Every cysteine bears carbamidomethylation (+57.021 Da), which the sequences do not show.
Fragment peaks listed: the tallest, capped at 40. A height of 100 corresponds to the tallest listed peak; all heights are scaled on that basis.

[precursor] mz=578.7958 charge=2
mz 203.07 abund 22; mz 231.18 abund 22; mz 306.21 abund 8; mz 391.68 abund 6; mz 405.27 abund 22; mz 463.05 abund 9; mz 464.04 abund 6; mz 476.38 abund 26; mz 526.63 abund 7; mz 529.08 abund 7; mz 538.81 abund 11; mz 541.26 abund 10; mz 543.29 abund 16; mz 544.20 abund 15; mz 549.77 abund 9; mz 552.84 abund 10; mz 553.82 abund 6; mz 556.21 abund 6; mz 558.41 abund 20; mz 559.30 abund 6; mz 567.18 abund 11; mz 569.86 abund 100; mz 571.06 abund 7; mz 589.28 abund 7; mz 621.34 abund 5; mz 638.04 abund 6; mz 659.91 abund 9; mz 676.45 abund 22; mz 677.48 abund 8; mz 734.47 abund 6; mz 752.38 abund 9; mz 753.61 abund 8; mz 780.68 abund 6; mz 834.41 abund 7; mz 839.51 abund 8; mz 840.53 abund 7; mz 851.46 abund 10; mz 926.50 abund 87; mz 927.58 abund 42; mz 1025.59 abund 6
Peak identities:
306.21  y2
405.27  y3
476.38  y4
589.28  y5
676.45  y6
839.51  y7
926.50  y8
1025.59  y9
231.18  b2
752.38  b7
851.46  b8
734.47  b7-H2O
834.41  b8-NH3
203.07  a2
569.86  p-H2O^2+
677.48  y6 isotope
927.58  y8 isotope
Best match: MVSYSLAVMR (confidence 0.99)
Modifications: none
Molecular formula: C50H85N13O14S2
Precursor mass error: -0.9 ppm
Bonds covered: 8 of 9
Residues whose order the peaks leave open: M9-R10

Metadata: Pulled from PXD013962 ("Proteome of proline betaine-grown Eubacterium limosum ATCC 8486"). Sampled organism(s): Eubacterium limosum. Experimental condition: strain: ATCC 8486; material: cells; medium: defined medium with 50 mM proline betaine; treatment: growth substrate proline betaine. Enzyme: trypsin. The mass spectrometer used for acquisition was Orbitrap Fusion. Expect fragment mass errors of up to 0.5 m/z.